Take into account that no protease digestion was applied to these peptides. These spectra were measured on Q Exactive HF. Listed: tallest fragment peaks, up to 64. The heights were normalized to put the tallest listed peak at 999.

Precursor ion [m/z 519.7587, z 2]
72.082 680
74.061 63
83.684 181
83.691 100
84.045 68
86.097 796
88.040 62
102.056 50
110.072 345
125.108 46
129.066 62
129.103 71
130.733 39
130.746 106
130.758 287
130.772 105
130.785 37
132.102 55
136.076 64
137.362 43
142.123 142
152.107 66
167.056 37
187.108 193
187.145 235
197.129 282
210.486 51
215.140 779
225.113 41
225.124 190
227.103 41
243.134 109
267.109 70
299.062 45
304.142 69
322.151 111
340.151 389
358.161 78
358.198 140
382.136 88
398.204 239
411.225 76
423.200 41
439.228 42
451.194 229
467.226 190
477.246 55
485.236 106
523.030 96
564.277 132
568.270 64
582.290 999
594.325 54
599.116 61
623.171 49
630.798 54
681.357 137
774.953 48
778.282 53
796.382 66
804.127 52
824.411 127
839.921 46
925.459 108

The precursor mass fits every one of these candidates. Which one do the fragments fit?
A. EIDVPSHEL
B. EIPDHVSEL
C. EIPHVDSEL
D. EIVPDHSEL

A, EIDVPSHEL. Match counts for b and y ions: 8 for A, 3 for B, 4 for C and 4 for D.

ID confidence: 0.99
Ions assigned:
* 132.102 = y1
* 398.204 = y3
* 485.236 = y4
* 582.290 = y5
* 681.357 = y6
* 796.382 = y7
* 243.134 = b2
* 358.161 = b3
* 467.226 = y4-H2O
* 564.277 = y5-H2O
* 225.124 = b2-H2O
* 340.151 = b3-H2O
* 102.056 = a1
* 215.140 = a2
* 197.129 = internal VP
* 267.109 = internal HE
* 304.142 = internal PSH-H2O
* 322.151 = internal PSH
* 451.194 = internal PSHE
* 72.082 = imm V
* 84.045 = imm E-H2O
* 86.097 = imm L/I
* 88.040 = imm D
* 110.072 = imm H